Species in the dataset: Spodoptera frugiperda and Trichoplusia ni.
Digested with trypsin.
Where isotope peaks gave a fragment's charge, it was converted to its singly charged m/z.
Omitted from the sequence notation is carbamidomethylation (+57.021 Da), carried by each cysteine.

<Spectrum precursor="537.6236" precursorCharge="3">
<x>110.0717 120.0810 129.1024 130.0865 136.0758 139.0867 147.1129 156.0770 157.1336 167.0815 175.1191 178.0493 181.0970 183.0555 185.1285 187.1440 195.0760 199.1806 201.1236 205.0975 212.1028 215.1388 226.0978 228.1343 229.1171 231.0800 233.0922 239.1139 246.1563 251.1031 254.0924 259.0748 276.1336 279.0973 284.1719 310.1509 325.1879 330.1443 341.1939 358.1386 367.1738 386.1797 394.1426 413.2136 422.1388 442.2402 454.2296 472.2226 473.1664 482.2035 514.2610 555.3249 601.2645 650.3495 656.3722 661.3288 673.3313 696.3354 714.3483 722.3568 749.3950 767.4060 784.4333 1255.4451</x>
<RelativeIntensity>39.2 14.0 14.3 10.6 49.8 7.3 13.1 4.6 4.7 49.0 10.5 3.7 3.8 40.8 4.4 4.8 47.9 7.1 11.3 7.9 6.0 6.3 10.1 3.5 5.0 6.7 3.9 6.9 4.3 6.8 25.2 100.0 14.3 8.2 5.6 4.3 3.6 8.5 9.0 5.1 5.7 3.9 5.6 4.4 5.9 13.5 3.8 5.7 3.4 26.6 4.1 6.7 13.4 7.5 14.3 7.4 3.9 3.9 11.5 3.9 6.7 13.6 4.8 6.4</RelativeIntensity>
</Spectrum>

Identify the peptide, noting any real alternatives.
* M(ox)PNLELLQTLTGHK	99%

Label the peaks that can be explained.
110.0717 [imm. H] | 129.1024 [y1-H2O] | 130.0865 [y1-NH3] | 147.1129 [y1] | 181.0970 [b2-CH4SO] | 284.1719 [y2] | 325.1879 [internal PNL] | 341.1939 [y3] | 442.2402 [y4] | 454.2296 [internal PNLE] | 472.2226 [b4] | 555.3249 [y5] | 601.2645 [b5] | 650.3495 [b6-CH4SO] | 656.3722 [y6] | 696.3354 [b6-H2O] | 714.3483 [b6] | 767.4060 [y7-NH3] | 784.4333 [y7]